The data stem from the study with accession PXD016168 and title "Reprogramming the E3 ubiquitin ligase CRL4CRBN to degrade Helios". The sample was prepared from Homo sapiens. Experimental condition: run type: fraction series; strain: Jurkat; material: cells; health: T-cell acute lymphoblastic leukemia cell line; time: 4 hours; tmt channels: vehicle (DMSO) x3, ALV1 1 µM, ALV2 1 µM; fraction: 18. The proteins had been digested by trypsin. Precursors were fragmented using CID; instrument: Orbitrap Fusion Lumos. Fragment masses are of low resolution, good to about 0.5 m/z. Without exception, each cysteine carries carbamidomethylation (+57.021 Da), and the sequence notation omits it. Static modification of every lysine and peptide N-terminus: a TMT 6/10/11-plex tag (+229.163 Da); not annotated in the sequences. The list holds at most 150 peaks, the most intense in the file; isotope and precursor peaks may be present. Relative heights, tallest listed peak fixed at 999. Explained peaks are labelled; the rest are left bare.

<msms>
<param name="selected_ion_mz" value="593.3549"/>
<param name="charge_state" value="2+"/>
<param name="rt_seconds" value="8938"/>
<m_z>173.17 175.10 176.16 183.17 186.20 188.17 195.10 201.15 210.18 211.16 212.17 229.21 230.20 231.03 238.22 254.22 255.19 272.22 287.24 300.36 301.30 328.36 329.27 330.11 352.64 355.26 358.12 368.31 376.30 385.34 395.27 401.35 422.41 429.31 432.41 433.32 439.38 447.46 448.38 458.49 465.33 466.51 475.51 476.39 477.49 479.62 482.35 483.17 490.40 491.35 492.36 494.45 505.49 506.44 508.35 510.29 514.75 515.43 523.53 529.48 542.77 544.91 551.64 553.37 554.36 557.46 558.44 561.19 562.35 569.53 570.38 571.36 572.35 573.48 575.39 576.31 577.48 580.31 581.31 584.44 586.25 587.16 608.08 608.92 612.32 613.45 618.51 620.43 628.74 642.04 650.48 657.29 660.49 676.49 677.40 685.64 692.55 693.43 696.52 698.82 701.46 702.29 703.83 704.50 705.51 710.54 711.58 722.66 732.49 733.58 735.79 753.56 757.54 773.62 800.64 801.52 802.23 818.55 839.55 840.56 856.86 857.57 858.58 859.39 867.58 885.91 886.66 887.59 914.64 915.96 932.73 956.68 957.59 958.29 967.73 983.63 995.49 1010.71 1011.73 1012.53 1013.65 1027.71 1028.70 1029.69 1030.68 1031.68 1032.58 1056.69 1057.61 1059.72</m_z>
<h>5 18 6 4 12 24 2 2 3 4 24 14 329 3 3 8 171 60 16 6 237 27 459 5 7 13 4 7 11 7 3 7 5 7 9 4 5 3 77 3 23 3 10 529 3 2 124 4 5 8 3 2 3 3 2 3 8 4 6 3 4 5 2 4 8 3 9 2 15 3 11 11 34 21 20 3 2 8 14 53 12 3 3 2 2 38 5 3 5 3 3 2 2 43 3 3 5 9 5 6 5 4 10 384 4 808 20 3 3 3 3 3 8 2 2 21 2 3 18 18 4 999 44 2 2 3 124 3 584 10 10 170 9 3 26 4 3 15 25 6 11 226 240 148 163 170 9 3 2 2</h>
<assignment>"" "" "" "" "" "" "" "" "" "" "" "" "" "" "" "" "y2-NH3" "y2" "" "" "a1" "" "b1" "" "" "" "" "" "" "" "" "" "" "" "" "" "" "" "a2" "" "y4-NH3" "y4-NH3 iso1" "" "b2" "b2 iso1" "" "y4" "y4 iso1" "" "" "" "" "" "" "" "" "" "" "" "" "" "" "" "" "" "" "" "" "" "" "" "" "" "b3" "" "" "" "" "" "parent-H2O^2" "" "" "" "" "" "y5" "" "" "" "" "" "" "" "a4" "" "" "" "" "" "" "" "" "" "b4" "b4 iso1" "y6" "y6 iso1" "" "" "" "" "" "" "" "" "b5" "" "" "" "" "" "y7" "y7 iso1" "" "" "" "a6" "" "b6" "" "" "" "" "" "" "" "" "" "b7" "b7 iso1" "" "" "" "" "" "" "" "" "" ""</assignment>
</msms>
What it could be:
1. VFPMPLPR	0.99
Theoretical neutral mass: 1184.6943 Da
Error: +0.8 ppm
Matched intensity: 69%
Backbone bonds with an ion: 7 of 7
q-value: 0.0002
Source protein: Condensin complex subunit 2 (NCAPH, Q15003)
Organism: Homo sapiens
Precursor neutral mass: 1184.695 Da
Residues whose order the peaks leave open: none